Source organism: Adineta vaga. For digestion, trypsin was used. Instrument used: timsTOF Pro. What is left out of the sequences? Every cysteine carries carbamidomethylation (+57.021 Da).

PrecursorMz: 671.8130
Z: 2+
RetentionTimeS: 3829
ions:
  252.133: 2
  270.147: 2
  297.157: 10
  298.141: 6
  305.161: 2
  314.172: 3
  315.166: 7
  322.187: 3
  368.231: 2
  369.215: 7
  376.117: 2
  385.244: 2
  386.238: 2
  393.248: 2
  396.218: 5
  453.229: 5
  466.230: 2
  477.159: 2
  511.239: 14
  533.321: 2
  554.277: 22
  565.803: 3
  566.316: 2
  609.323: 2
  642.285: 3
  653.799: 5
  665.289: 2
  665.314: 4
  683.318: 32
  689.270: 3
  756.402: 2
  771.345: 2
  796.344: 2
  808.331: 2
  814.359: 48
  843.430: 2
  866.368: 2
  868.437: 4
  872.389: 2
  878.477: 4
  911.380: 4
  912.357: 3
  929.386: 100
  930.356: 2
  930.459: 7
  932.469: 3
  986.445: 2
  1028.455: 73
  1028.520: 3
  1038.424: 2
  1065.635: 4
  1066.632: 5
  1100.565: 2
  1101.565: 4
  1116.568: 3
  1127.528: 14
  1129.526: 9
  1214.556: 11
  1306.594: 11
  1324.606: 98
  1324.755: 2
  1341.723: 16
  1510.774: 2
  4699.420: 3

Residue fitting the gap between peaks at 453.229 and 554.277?
The residue matching the gap of 101.048 is threonine (T), residue mass 101.048.

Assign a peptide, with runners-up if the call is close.
* QSVVDMETMFR (almost certain, 99%)

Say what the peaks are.
* 322.187 = y2
* 453.229 = y3
* 554.277 = y4
* 683.318 = y5
* 814.359 = y6
* 929.386 = y7
* 1028.455 = y8
* 1127.528 = y9
* 1214.556 = y10
* 315.166 = b3
* 305.161 = y2-NH3
* 665.314 = y5-H2O
* 796.344 = y6-H2O
* 911.380 = y7-H2O
* 912.357 = y7-NH3
* 297.157 = b3-H2O
* 298.141 = b3-NH3
* 872.389 = b8-H2O
* 314.172 = int(VVD)
* 376.117 = int(DME)

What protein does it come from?
Iron-sulfur clusters transporter ABCB7, mitochondrial (EDS130_LOCUS21423, A0A815T9M6, Adineta ricciae), residues 412 to 422 (other genes whose proteins hold it: 5).

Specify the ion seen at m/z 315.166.
m/z 315.166 is due to b3, that is, the first 3 residues (QSV), charge 1+.

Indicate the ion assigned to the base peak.
m/z 929.386 is identified as y7, representing the last 7 residues (DMETMFR), charge 1+.